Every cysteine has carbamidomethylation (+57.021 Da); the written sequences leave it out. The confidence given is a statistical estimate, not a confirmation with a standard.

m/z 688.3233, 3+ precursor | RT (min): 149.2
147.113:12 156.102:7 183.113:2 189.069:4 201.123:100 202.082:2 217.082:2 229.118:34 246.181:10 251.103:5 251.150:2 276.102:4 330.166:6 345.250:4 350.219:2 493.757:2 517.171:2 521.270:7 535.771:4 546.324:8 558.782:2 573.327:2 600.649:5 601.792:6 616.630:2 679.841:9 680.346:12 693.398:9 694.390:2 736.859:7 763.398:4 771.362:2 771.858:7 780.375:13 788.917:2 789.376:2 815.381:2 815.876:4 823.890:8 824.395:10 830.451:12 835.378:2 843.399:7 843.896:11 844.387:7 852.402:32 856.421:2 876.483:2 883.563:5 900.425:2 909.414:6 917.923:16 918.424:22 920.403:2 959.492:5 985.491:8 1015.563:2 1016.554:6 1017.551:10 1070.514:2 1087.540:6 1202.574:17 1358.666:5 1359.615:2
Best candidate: N[Deamidated]IMGSSNGVDQEHFSNVVK (secure, 99%)
Chemical formula: C86H135N25O32S
Cleavages seen: 14 of 18
Source protein: Tropomodulin-3 (TMOD3, Q9NYL9)
Residues: 151-169
Precursor neutral mass: 2061.948 Da
Peaks accounted for:
- y1, 147.113
- internal MG, 189.069
- a2, 201.123
- internal SN, 202.082
- b2, 229.118
- y2, 246.181
- internal MGS, 276.102
- y3, 345.250
- y9-NH3²⁺, 535.771
- y5, 546.324
- y10²⁺, 601.792
- y12²⁺, 679.841
- y12²⁺ 13C, 680.346
- y6, 693.398
- y13²⁺, 736.859
- y14-NH3²⁺, 771.858
- y14²⁺, 780.375
- y15-NH3²⁺, 815.381
- y15²⁺, 823.890
- y15²⁺ 13C, 824.395
- y7, 830.451
- y16-H2O²⁺, 843.399
- y16-NH3²⁺, 843.896
- y16²⁺, 852.402
- y17-NH3²⁺, 909.414
- y17²⁺, 917.923
- y17²⁺ 13C, 918.424
- y8, 959.492
- y10, 1202.574
- y12, 1358.666

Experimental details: The sample analysed here came from Homo sapiens. Conditions of this sample: material: peripheral blood mononuclear cell nuclear extract; treatment: none (nuclear proteome); extract: nuclear extract, FASP digest; method: label-free, SAX fractionation; fraction: SAX pH 8. MS2 fragmentation method: HCD.